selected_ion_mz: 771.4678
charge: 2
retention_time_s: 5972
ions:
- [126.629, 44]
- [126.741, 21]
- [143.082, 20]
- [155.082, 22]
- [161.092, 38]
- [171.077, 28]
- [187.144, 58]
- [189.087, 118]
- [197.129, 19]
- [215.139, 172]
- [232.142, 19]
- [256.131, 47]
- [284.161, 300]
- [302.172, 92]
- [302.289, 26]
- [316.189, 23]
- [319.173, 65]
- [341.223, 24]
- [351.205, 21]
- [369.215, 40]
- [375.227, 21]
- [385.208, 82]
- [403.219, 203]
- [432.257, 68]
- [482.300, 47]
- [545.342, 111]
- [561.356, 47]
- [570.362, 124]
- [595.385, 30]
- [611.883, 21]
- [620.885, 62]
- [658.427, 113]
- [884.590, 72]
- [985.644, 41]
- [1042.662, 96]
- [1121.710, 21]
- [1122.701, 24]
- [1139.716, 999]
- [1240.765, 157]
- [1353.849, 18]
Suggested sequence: STITPGTILILLSGR (confidence 0.99)
Modified residues: none | Molecular formula: C69H124N18O21 | Error: +1.4 ppm | Intensity explained: 96% | Cleavages seen: 11 of 14 | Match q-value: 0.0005 | Species: Ectocarpus siliculosus | Stretches of unproven order: S1-T2, G14-R15
Peak annotations:
- 155.082: int. PG
- 161.092: a2
- 171.077: b2-H2O
- 187.144: int. TI-CO
- 189.087: b2
- 197.129: int. TI-H2O
- 215.139: int. TI
- 232.142: y2
- 256.131: int. TPG
- 284.161: b3-H2O
- 302.172: b3
- 316.189: int. TIT
- 319.173: y3
- 369.215: int. ITPG
- 375.227: a4
- 385.208: b4-H2O
- 403.219: b4
- 432.257: y4
- 482.300: int. PGTIL
- 545.342: y5
- 561.356: y11-H2O++
- 570.362: y11++
- 595.385: int. PGTILI
- 611.883: y12-H2O++
- 620.885: y12++
- 658.427: y6
- 884.590: y8
- 985.644: y9
- 1042.662: y10
- 1121.710: y11-H2O
- 1122.701: y11-NH3
- 1139.716: y11
- 1240.765: y12
- 1353.849: y13

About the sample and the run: The sample originates from Ectocarpus siliculosus. Experimental condition: strain: Ec32; material: histones from isolated nuclei; extract: acid-extracted histones, SDS-PAGE gel band, protease digest. Digest: trypsin. Recorded with HCD fragmentation (instrument: Q Exactive HF-X).